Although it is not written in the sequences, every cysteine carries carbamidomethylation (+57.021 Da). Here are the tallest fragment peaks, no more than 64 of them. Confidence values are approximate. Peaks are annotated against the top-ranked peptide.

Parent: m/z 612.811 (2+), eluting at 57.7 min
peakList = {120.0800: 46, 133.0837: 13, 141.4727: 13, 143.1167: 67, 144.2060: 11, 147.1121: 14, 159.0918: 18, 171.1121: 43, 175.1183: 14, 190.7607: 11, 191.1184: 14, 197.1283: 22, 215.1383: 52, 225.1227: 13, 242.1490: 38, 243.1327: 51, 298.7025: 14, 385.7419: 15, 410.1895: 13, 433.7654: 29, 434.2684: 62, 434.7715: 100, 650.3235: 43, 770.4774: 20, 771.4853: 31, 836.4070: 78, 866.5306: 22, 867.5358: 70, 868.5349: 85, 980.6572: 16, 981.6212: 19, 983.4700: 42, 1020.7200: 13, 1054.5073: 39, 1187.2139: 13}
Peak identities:
ion	m/z
y1 +R	175.1183
y5	650.3235
y6 +W	836.4070
y7 +F	983.4700
y8 +A	1054.5073
b2 +GI	171.1121
b3 +A	242.1490
y6-NH3++	410.1895
a2	143.1167
imm(F)	120.0800
imm(W)	159.0918
Putative peptide: GIAFWNDFVR
Probability correct: 0.99
Also possible: n/a
PTMs: none; Chemical formula: C59H81N15O14; Explained intensity: 38%; Bond coverage: 5 of 9; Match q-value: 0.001; From protein: Double-strand telomeric DNA-binding proteins 2 (tebp-2, Q22429); Residues: 390-399; Species: Caenorhabditis elegans; Order not fixed by the main ion series: G1-I2, N6-V9

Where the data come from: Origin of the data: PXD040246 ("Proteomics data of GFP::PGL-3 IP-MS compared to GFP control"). The sample originates from Caenorhabditis elegans. Conditions of this sample: material: embryos; treatment: heat stress (26 °C); extract: GFP-Trap immunoprecipitation. The protein sample was treated with trypsin for digestion. Recorded with HCD fragmentation (instrument: Orbitrap Exploris 480).